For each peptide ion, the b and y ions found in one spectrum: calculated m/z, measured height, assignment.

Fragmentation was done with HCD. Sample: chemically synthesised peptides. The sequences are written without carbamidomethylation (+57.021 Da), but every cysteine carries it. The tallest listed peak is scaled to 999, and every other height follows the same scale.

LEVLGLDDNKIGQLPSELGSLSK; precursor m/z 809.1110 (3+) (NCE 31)
[147.113, 21] y1,
[234.145, 66] y2,
[243.134, 999] b2,
[342.202, 496] b3,
[347.229, 31] y3,
[434.261, 32] y4,
[455.286, 44] b4,
[459.251, 155] y9 2+,
[491.282, 103] y5,
[512.308, 44] b5,
[515.793, 19] y10 2+,
[604.366, 69] y6,
[605.838, 3] b11 2+,
[625.392, 15] b6,
[634.348, 5] b12 2+,
[698.378, 7] b13 2+,
[728.922, 22] y14 2+,
[733.409, 28] y7,
[754.920, 2] b14 2+,
[785.944, 49] y15 2+,
[803.446, 4] b15 2+,
[820.441, 53] y8,
[843.457, 34] y16 2+,
[855.446, 12] b8,
[900.971, 87] y17 2+,
[917.494, 465] y9,
[957.513, 48] y18 2+,
[986.023, 270] y19 2+,
[1030.578, 75] y10,
[1042.565, 142] y20 2+,
[1092.099, 71] y21 2+,
[1097.584, 11] b10,
[1156.621, 15] y22 2+,
[1158.636, 17] y11,
[1210.668, 11] b11,
[1215.658, 141] y12,
[1267.689, 12] b12,
[1328.742, 55] y13,
[1395.748, 12] b13,
[1456.837, 5] y14,
[1508.832, 6] b14,
[1570.880, 3] y15

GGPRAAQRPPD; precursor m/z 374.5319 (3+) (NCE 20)
[115.050, 130] b2,
[184.606, 9] b4 2+,
[212.103, 1] b3,
[220.124, 20] b5 2+,
[231.098, 37] y2,
[255.643, 96] b6 2+,
[306.659, 18] y5 2+,
[319.672, 17] b7 2+,
[328.150, 133] y3,
[342.177, 12] y6 2+,
[368.204, 26] b4,
[377.696, 2] y7 2+,
[397.723, 232] b8 2+,
[439.241, 39] b5,
[446.249, 105] b9 2+,
[455.746, 42] y8 2+,
[484.251, 177] y4,
[504.273, 999] y9 2+,
[510.278, 62] b6,
[532.783, 28] y10 2+,
[612.310, 180] y5,
[638.337, 7] b7,
[683.347, 18] y6,
[754.384, 6] y7

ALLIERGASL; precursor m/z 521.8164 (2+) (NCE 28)
[132.102, 112] y1,
[185.128, 764] b2,
[219.134, 238] y2,
[290.171, 4] y3,
[298.213, 376] b3,
[347.193, 8] y4,
[373.214, 37] y7 2+,
[377.235, 3] b7 2+,
[411.297, 26] b4,
[412.753, 5] b8 2+,
[429.756, 203] y8 2+,
[456.269, 12] b9 2+,
[486.298, 25] y9 2+,
[503.294, 101] y5,
[540.339, 3] b5,
[632.336, 730] y6,
[696.440, 36] b6,
[745.420, 999] y7,
[753.462, 22] b7,
[824.499, 170] b8,
[858.504, 998] y8,
[911.531, 83] b9,
[971.588, 20] y9

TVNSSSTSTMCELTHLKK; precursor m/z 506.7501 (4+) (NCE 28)
[147.113, 534] y1,
[201.123, 999] b2,
[275.208, 191] y2,
[315.166, 68] b3,
[388.292, 45] y3,
[402.198, 65] b4,
[514.781, 615] y8 2+,
[525.351, 58] y4,
[580.302, 884] y9 2+,
[626.398, 100] y5,
[630.826, 757] y10 2+,
[674.342, 980] y11 2+,
[724.865, 308] y12 2+,
[739.482, 77] y6,
[768.381, 238] y13 2+,
[811.897, 193] y14 2+,
[855.413, 73] y15 2+,
[868.525, 167] y7,
[1028.556, 250] y8